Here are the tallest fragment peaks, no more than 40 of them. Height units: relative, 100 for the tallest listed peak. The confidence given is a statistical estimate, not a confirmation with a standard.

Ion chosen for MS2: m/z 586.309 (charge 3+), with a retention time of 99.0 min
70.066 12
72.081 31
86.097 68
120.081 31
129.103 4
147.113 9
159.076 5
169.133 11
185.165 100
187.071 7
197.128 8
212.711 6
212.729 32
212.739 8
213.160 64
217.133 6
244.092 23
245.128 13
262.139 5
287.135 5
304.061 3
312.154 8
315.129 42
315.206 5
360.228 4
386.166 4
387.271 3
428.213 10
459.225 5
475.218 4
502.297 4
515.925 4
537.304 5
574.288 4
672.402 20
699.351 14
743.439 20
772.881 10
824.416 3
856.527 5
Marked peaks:
  147.113 y1
  262.139 y2
  537.304 y4
  824.416 y7
  699.351 y12²⁺
  772.881 y13²⁺
  213.160 b2
  360.228 b3
  129.103 y1-H2O
  185.165 a2
  159.076 internal-AD-CO
  169.133 internal-PV-CO
  187.071 internal-AD
  197.128 internal-PV
  217.133 internal-FP-CO
  245.128 internal-FP
  312.154 internal-PVD
  459.225 internal-FPVD
  475.218 internal-PVDY
  574.288 internal-PVDYV
  70.066 immonium P
  72.081 immonium V
  86.097 immonium L/I
  120.081 immonium F
ID: LVFPVDYVTADKFDK
Conf.: probable, 90%
Modified residues: none
Elemental formula: C84H125N17O24
Theoretical neutral mass: 1755.9083 Da
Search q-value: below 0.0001
From protein: Phosphoglycerate kinase (CNAG_03358, J9VQN8)

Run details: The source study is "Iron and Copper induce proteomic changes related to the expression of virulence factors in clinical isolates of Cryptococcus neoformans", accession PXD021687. Origin (species): Cryptococcus neoformans VNI. Experimental condition: strain: clinical isolate 2807 (VNI); material: cytoplasmic protein extract of yeast cells; medium: minimal medium. The proteins were cleaved with trypsin. The instrument was Q Exactive HF.